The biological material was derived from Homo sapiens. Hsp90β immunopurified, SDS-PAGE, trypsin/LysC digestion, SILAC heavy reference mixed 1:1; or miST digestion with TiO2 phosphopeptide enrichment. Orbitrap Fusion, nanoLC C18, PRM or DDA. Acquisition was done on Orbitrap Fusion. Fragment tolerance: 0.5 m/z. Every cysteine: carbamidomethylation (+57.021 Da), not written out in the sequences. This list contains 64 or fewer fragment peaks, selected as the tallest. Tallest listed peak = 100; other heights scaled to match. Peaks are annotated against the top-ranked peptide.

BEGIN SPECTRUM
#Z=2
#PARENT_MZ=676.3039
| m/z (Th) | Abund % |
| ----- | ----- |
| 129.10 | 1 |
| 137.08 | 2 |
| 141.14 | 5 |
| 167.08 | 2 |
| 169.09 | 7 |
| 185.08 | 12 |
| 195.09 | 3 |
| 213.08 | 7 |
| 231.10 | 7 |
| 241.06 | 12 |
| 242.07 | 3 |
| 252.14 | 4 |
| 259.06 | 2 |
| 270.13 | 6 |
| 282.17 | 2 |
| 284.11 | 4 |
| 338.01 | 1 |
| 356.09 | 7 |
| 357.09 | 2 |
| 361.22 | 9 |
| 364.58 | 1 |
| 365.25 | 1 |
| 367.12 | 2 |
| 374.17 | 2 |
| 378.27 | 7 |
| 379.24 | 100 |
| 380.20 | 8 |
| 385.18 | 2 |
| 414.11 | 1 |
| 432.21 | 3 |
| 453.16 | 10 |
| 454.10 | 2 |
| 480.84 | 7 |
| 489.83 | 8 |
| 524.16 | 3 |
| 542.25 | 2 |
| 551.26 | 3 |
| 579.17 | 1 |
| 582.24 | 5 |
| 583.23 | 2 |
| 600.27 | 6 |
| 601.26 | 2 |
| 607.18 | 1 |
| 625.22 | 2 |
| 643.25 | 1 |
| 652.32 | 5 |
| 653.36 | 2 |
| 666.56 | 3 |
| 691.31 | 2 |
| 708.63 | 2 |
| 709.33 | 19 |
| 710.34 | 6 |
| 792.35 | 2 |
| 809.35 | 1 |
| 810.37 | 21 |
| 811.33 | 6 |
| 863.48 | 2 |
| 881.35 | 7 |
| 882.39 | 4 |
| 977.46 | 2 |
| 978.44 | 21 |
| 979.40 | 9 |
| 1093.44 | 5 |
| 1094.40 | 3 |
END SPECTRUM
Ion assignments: 185.08 y_1 | 282.17 y_2 | 379.24 y_3 | 551.26 y_5 | 652.32 y_6 | 709.33 y_7 | 810.37 y_8 | 881.35 y_9 | 978.44 y_10 | 489.83 y_10++ | 1093.44 y_11 | 259.06 b_2 | 643.25 b_6 | 167.08 y_1-H2O | 361.22 y_3-H2O | 691.31 y_7-H2O | 792.35 y_8-H2O | 241.06 b_2-H2O | 356.09 b_3-H2O | 453.16 b_4-H2O | 524.16 b_5-H2O | 625.22 b_6-H2O | 231.10 a_2 | 380.20 y_3 isotope | 653.36 y_6 isotope | 710.34 y_7 isotope | 811.33 y_8 isotope | 882.39 y_9 isotope | 979.40 y_10 isotope | 1094.40 y_11 isotope
Candidate sequences:
1. EEDPATGTGDPPR[+10.0083] [0.99]
Formula: C48[13C]6H84N12[15N]4O24 | Calculated mass: 1350.5927 Da | Mass error: +0.4 ppm | Explained intensity: 74% | Protein: Ubiquitin carboxyl-terminal hydrolase 5 (USP5, P45974) | Precursor neutral mass: 1350.593 Da